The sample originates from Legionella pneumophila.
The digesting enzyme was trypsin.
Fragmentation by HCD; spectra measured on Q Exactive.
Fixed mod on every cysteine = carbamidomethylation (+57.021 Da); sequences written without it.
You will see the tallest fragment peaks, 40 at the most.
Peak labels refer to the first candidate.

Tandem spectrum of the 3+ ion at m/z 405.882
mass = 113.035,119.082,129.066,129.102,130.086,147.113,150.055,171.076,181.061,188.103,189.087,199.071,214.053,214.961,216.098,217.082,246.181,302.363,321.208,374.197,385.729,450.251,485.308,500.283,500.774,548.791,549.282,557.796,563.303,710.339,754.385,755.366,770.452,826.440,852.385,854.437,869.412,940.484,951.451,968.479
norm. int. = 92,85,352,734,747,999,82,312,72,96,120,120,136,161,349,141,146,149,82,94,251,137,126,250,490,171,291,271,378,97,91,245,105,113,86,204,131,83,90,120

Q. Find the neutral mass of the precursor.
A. First m/z − 1.00728, then × 3: 1214.624 Da.

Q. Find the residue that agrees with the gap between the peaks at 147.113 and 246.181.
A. That is a gap of 99.068, so it matches valine (V) (residue mass 99.068).

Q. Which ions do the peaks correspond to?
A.
m/z 147.113: y1 +K
m/z 246.181: y2 +V
m/z 485.308: y5 +PAA
m/z 321.208: y6++ +R
m/z 770.452: y7 +E
m/z 385.729: y7++
m/z 450.251: y8++ +Q(deam)
m/z 500.774: y9++ +T
m/z 557.796: y10++ +N
m/z 216.098: b2 +TN
m/z 129.102: y1-H2O
m/z 130.086: y1-NH3
m/z 548.791: y10-H2O++
m/z 549.282: y10-NH3++
m/z 199.071: b2-NH3
m/z 188.103: a2

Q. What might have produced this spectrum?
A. TNTQ(deam)ERPAAVK - 98%

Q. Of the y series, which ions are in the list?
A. y1, y2, y5, y6, y7, y8, y9 and y10.

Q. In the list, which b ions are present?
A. b2.